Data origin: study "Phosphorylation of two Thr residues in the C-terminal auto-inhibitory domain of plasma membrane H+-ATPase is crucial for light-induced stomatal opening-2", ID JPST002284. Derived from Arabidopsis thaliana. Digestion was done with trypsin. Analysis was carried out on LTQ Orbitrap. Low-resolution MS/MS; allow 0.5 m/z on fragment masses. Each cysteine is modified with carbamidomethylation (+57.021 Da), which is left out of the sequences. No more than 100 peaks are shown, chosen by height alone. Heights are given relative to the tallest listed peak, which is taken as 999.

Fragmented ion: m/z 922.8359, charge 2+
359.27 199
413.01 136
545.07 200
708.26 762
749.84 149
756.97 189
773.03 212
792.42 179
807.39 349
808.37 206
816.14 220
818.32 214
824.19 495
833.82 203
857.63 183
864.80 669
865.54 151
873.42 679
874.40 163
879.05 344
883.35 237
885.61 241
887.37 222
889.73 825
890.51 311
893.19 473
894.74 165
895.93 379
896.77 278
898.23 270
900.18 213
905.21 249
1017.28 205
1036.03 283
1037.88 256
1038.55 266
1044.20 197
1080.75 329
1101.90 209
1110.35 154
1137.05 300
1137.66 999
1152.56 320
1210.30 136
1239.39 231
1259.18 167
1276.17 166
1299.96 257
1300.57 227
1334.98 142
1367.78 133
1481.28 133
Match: TFDELSDTEVYEDS(ph)D - very high, 98%
Modified residues: phosphorylation on S14; Molecular formula: C74H106N15O38P; Calculated mass: 1843.6561 Da; Intensity explained: 27%; Cleavages seen: 5 of 14; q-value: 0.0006; Protein's organism: Arabidopsis thaliana; Measured neutral mass: 1843.657 Da
Fragment assignments: [(545.07, "y4"), (708.26, "y5"), (807.39, "y6"), (873.42, "prec-98^2+"), (1038.55, "b9"), (1137.66, "b10"), (1152.56, "y9"), (1239.39, "y10"), (1300.57, "b11")]